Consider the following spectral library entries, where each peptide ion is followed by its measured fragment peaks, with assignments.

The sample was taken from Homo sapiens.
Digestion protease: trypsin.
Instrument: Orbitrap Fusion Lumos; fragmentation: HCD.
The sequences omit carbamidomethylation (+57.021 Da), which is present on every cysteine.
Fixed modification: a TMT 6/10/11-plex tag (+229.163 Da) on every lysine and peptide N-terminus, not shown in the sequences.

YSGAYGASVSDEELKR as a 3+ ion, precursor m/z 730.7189
110.07 | 48
136.08 | 260 [imm. Y]
159.11 | 54
175.12 | 327 [y(1)+]
178.32 | 141
178.34 | 167
216.10 | 52 [internal SGA]
229.16 | 49
230.17 | 733 [tag ion]
323.23 | 148 [y(3)++]
361.15 | 48
365.24 | 166 [a(1)+]
387.76 | 260 [y(4)++]
393.23 | 276 [b(1)+]
443.27 | 77 [y(5)-H2O++]
450.23 | 62
452.28 | 1000 [y(5)++]
480.26 | 118 [b(2)+]
509.79 | 57 [y(6)++]
515.35 | 105 [y(2)-NH3+]
537.28 | 118 [b(3)+]
553.30 | 61 [y(7)++]
571.29 | 60
580.33 | 92 [a(4)+]
602.84 | 64 [y(8)++]
608.32 | 489 [b(4)+]
645.46 | 83 [y(3)+]
646.36 | 81 [y(9)++]
710.39 | 125 [y(11)++]
724.72 | 217 [prec-H2O+++]
743.40 | 95 [a(5)+]
747.43 | 79
771.39 | 306 [b(5)+]
774.50 | 67 [y(4)+]
791.92 | 136 [y(12)++]
827.43 | 119 [y(13)++]
828.41 | 357 [b(6)+]
855.95 | 172 [y(14)++]
871.44 | 71 [a(7)+]
886.52 | 69 [y(5)-NH3+]
890.46 | 73 [y(15)-H2O++]
899.46 | 626 [b(7)+]
900.45 | 66
903.54 | 206 [y(5)+]
931.49 | 81
958.51 | 64
968.47 | 182 [b(8)-H2O+]
980.99 | 196
986.48 | 302 [b(8)+]
1001.54 | 82 [y(6)-NH3+]
1002.52 | 59
1008.51 | 241 [b(15)++]
1016.52 | 98
1017.02 | 405
1017.52 | 830
1085.55 | 64 [b(9)+]
1088.56 | 110
1105.60 | 348 [y(7)+]
1204.66 | 105 [y(8)+]
1205.65 | 47
1287.60 | 273 [b(11)+]
1291.70 | 186 [y(9)+]
1419.77 | 107 [y(11)+]
1420.79 | 61
Match probability: 99%

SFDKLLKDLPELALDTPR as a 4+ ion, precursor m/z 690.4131
120.08 | 76 [imm. F]
175.12 | 86 [y(1)+]
178.33 | 196
227.10 | 32 [internal PE]
230.17 | 218 [tag ion]
255.15 | 105 [y(2)-NH3+]
272.17 | 72 [y(2)+]
329.19 | 150
373.22 | 476 [y(3)+]
376.28 | 48
433.30 | 50
488.25 | 64 [y(4)+]
507.33 | 35 [b(7)+++]
521.68 | 32
525.33 | 56 [b(5)++]
528.86 | 33
545.34 | 50
545.68 | 1000 [b(8)+++]
579.30 | 182 [b(3)+]
581.86 | 48 [b(6)++]
583.37 | 208 [b(9)+++]
601.33 | 68 [y(5)+]
616.05 | 36
649.40 | 56
658.74 | 304 [b(11)+++]
672.37 | 101 [y(6)+]
679.41 | 90
679.66 | 155
679.91 | 117
685.91 | 100 [prec-H2O++++]
686.16 | 184 [prec-NH3++++]
686.41 | 107 [prec-NH3++++ isotope]
696.43 | 203 [b(12)+++]
720.11 | 177 [b(13)+++]
727.45 | 144 [y(15)+++]
739.44 | 64
739.95 | 112
740.45 | 149
757.81 | 54 [b(14)+++]
785.45 | 98 [y(7)+]
790.48 | 34
796.14 | 532 [b(15)+++]
815.49 | 49
818.01 | 151 [b(8)++]
835.27 | 84
844.16 | 95
854.50 | 34
862.51 | 76
867.84 | 144
868.18 | 403
868.51 | 783
874.55 | 70 [b(9)++]
910.54 | 41
914.50 | 42 [y(8)+]
921.49 | 53
987.60 | 57 [b(11)++]
1011.55 | 281 [y(9)+]
1020.56 | 38
1079.65 | 41
1115.65 | 38
1116.16 | 60
1116.66 | 93
1124.63 | 228 [y(10)+]
1239.66 | 41 [y(11)+]
Match probability: 99%

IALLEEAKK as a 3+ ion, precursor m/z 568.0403
110.07 | 16
120.08 | 37
156.12 | 19
157.13 | 22
173.15 | 35
175.16 | 18
178.32 | 101
186.15 | 16
230.17 | 440 [tag ion]
315.26 | 106 [a(1)+]
343.26 | 178 [b(1)+]
367.27 | 39 [y(2)++]
376.28 | 109 [y(1)+]
402.79 | 151 [y(3)++]
414.29 | 128 [b(2)+]
463.31 | 22
467.31 | 99 [y(4)++]
527.38 | 119 [b(3)+]
531.83 | 73 [y(5)++]
562.04 | 64 [prec-H2O+++]
570.38 | 19
578.42 | 17
588.38 | 92 [y(6)++]
640.46 | 57 [b(4)+]
644.92 | 118 [y(7)++]
648.45 | 22
649.46 | 23
663.92 | 48 [b(8)++]
672.93 | 79
680.43 | 389 [y(8)++]
733.54 | 27 [y(2)+]
736.98 | 186
764.48 | 66
765.49 | 79
769.50 | 74 [b(5)+]
772.49 | 29
772.99 | 398
773.50 | 745
773.66 | 17
774.00 | 1000
777.48 | 20
778.50 | 21
788.49 | 22
804.58 | 20 [y(3)+]
898.55 | 68 [b(6)+]
906.53 | 25
933.62 | 42 [y(4)+]
969.59 | 19 [b(7)+]
1020.62 | 22
1062.65 | 49 [y(5)+]
1132.70 | 21
1133.72 | 28
1134.69 | 17
1175.73 | 19 [y(6)+]
1187.72 | 18
1202.74 | 23
1203.74 | 55
1204.75 | 57
1316.82 | 18
1317.81 | 23
1387.86 | 42
1389.85 | 70
1391.87 | 87
1393.87 | 43
Match probability: 99%

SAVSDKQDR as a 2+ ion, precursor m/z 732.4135
156.12 | 77
157.13 | 53
173.15 | 72
175.12 | 595 [y(1)+]
175.16 | 53
178.32 | 134
178.34 | 51
230.17 | 487 [tag ion]
289.21 | 77 [a(1)+]
317.20 | 215 [b(1)+]
360.24 | 75 [a(2)+]
388.24 | 509 [b(2)+]
459.31 | 56 [a(3)+]
487.31 | 154 [b(3)+]
573.85 | 41
574.33 | 56 [b(4)+]
601.35 | 102 [internal DKQ]
609.36 | 54
617.83 | 55
619.35 | 58
620.34 | 47
645.36 | 825 [b(8)++]
646.34 | 85
653.87 | 160
654.36 | 378
654.85 | 146
689.37 | 631 [b(5)+]
693.39 | 49
702.40 | 474
711.40 | 119
714.90 | 91
715.41 | 49
717.41 | 103
723.41 | 988 [prec-H2O++]
723.90 | 1000 [prec-NH3++]
757.45 | 41 [y(4)-H2O+]
758.44 | 125 [y(4)-NH3+]
775.46 | 747 [y(4)+]
803.40 | 60
890.48 | 62 [y(5)+]
902.48 | 42
973.52 | 47
977.52 | 185 [y(6)+]
1059.55 | 45 [y(7)-NH3+]
1060.55 | 65
1076.59 | 117 [y(7)+]
1132.58 | 89
1133.58 | 90
1134.59 | 120
1147.63 | 181 [y(8)+]
1152.61 | 48
1234.65 | 269
1246.66 | 42
1247.66 | 56
1248.67 | 63
1273.67 | 51
1288.68 | 58
1289.70 | 625 [b(8)+]
1290.68 | 173
1291.68 | 238
1305.68 | 41
1306.70 | 401
1307.69 | 604
1308.70 | 764
Match probability: 95%